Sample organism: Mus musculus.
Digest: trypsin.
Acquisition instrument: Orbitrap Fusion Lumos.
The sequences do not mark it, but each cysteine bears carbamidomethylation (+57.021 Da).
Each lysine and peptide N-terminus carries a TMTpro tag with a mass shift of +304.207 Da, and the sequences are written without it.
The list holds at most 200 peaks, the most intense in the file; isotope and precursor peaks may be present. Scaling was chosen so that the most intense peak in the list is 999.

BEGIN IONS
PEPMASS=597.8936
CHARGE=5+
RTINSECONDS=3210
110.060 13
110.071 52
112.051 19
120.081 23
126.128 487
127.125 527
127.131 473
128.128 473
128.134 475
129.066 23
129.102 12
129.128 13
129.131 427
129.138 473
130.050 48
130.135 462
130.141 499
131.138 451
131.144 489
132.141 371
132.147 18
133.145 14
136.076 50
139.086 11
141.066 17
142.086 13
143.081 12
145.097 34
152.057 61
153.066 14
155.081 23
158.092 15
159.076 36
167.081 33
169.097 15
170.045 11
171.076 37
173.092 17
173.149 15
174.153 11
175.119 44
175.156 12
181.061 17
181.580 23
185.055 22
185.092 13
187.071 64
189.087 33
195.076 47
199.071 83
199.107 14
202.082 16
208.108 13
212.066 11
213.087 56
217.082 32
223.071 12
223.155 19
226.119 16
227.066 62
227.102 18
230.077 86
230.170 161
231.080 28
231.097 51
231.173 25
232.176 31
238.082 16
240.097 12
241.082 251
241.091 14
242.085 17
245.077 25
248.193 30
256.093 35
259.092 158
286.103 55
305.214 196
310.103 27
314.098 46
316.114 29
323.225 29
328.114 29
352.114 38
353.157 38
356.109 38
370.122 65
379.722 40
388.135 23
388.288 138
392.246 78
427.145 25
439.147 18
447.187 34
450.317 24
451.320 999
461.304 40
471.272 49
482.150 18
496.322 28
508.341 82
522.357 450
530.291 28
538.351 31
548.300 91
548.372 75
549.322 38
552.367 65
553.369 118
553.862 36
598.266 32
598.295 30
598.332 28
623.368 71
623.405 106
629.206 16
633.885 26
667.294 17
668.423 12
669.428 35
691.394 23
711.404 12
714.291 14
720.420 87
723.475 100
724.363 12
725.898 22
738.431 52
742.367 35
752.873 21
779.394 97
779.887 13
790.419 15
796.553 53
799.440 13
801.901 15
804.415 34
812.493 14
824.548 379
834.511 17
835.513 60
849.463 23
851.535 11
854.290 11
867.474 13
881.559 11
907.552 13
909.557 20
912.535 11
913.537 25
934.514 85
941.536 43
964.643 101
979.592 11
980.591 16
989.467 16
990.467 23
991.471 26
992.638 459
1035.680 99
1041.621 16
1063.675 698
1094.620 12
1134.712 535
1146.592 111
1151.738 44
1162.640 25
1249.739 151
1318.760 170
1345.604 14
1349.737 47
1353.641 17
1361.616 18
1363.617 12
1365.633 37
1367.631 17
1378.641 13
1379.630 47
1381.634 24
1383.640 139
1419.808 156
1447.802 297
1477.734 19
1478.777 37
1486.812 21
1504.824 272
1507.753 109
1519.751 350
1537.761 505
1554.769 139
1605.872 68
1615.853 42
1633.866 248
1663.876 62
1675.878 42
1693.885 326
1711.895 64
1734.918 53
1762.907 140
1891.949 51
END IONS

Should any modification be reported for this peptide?
Yes, the peptide bears phosphorylation on S8.

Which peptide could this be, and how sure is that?
SKPAAADS(+79.97)EGEEEEEDTAK (near certain, 99%)

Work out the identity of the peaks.
451.320 -> y1, 1063.675 -> b5, 1134.712 -> b6, 127.125 -> tag reporter, 130.141 -> tag reporter, 131.144 -> tag reporter, 126.128 -> tag reporter, 128.134 -> tag reporter, 128.128 -> tag reporter, 127.131 -> tag reporter, 129.138 -> tag reporter, 130.135 -> tag reporter, 992.638 -> b4, 131.138 -> tag reporter, 522.357 -> y2, 129.131 -> tag reporter, 824.548 -> b2, 132.141 -> tag reporter, 1447.802 -> b9-H3PO4, 1504.824 -> b10-H3PO4, 241.082 -> int(EE-H2O), 1633.866 -> b11-H3PO4, 305.214 -> whole tag, 1318.760 -> b8-H3PO4, 259.092 -> int(EE), 1249.739 -> b7, 1762.907 -> b12-H3PO4, 1383.640 -> y9, 623.405 -> y3, 964.643 -> a4, 1035.680 -> a5, 720.420 -> y4-H2O, 199.071 -> int(DT-H2O), 392.246 -> b1, 370.122 -> int(EEE-H2O), 187.071 -> int(AD), 227.066 -> int(ED-H2O), 796.553 -> a2, 738.431 -> y4, 231.097 -> int(EE-CO), 1891.949 -> b13-H3PO4, 461.304 -> b3++, 1365.633 -> y9-H2O, 159.076 -> int(AD-CO), 145.097 -> int(TA-CO), 189.087 -> int(DT-CO), 217.082 -> int(DT), 316.114 -> int(EGE), 245.077 -> int(ED), 388.135 -> int(EEE), 849.463 -> y5-H2O, 155.081 -> int(TA-H2O), 132.147 -> tag reporter, 173.092 -> int(TA), 242.085 -> int(EE-H2O) iso1, 169.097 -> int(PA), 801.901 -> b10++, 133.145 -> tag reporter, 129.128 -> tag reporter, 867.474 -> y5, 143.081 -> int(AA)

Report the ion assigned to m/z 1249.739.
It is b7 at m/z 1249.739: the first 7 residues (SKPAAAD), charge 1+.

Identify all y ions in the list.
y1, y2, y3, y4, y5 and y9.

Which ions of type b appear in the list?
b1, b2, b3, b4, b5, b6, b7 and b10.